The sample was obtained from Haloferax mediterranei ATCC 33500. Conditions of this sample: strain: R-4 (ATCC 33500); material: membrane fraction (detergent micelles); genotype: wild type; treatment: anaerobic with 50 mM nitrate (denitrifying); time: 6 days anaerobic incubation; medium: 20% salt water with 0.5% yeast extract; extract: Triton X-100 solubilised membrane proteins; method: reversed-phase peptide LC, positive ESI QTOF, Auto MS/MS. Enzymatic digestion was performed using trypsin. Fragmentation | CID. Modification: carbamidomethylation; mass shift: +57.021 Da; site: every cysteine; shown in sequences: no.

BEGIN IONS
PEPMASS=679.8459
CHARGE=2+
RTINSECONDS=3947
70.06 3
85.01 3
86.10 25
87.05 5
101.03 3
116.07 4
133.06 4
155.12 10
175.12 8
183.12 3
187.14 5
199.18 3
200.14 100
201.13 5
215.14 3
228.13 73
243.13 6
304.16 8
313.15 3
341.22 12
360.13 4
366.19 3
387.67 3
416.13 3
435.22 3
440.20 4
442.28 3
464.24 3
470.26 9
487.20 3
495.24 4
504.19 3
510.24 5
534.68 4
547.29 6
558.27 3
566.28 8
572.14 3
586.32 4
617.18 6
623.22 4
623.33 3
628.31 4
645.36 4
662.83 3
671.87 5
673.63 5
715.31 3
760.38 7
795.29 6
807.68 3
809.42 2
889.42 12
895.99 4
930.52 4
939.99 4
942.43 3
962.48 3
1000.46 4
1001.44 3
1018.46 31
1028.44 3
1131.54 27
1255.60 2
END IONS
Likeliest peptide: NIIEEDLDIER, probability 0.99
Modified residues: none
Molecular formula: C57H95N15O23
Bonds covered: 8 of 10
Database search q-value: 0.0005
Order not fixed by the main ion series: N1-I2, L7-D8
Peaks accounted for:
| m/z | ion |
|---|---|
| 200.14 | a2 |
| 228.13 | b2 |
| 1018.46 | y8 |
| 1131.54 | y9 |
| 86.10 | immonium L/I |
| 889.42 | y7 |
| 341.22 | b3 |
| 470.26 | b4 |
| 566.28 | y9++ |
| 175.12 | y1 |
| 304.16 | y2 |
| 760.38 | y6 |
| 243.13 | internal IE |
| 87.05 | a1 |
| 645.36 | y5 |
| 1000.46 | y8-H2O |
| 1001.44 | y8-NH3 |
| 215.14 | internal IE-CO |
| 942.43 | b8 |